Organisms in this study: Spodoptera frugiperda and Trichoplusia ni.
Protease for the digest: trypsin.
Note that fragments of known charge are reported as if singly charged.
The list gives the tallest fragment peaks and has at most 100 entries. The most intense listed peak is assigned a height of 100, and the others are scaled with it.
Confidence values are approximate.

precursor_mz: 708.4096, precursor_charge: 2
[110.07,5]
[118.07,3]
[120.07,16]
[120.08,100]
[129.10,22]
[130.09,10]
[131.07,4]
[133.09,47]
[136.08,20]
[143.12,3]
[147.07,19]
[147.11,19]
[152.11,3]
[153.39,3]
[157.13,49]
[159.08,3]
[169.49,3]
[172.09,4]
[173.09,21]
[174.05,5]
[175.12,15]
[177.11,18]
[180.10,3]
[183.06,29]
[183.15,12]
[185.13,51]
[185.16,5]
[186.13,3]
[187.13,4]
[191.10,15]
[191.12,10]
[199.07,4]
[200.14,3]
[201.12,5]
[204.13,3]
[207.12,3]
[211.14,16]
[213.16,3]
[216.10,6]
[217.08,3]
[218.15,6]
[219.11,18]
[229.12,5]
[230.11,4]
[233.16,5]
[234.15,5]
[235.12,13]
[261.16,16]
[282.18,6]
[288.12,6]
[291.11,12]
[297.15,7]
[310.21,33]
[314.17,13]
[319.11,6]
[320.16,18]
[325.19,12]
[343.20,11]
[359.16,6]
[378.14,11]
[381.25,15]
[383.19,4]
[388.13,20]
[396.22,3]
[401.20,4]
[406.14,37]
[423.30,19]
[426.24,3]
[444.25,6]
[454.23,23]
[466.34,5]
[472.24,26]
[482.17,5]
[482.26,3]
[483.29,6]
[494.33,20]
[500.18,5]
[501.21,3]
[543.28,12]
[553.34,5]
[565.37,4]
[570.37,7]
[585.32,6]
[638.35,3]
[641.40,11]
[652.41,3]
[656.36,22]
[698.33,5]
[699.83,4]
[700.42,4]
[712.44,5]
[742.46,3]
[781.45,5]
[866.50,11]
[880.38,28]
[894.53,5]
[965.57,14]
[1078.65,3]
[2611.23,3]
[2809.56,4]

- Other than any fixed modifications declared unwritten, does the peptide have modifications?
  No, none to report.

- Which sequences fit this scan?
  ALESAIAPIVIFAT (0.99)

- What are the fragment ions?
  y1 (120.07); imm F (120.08); a2 (157.13); y2-H2O (173.09); b2 (185.13); y2 (191.10); int IAP (282.18); int ESA (288.12); int PIV (310.21); b3 (314.17); y3-H2O (320.16); int SAIA (343.20); int APIV (381.25); b4-H2O (383.19); b4 (401.20); int PIVI (423.30); a5 (444.25); b5-H2O (454.23); b5 (472.24); int PIVIF (570.37); b6 (585.32); b7-H2O (638.35); int PIVIFA (641.40); b7 (656.36); y7-H2O (742.46); b9 (866.50); b10 (965.57); b11 (1078.65)

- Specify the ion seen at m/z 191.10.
  The peak at m/z 191.10 belongs to y2, i.e. the last 2 residues (AT), charge 1+.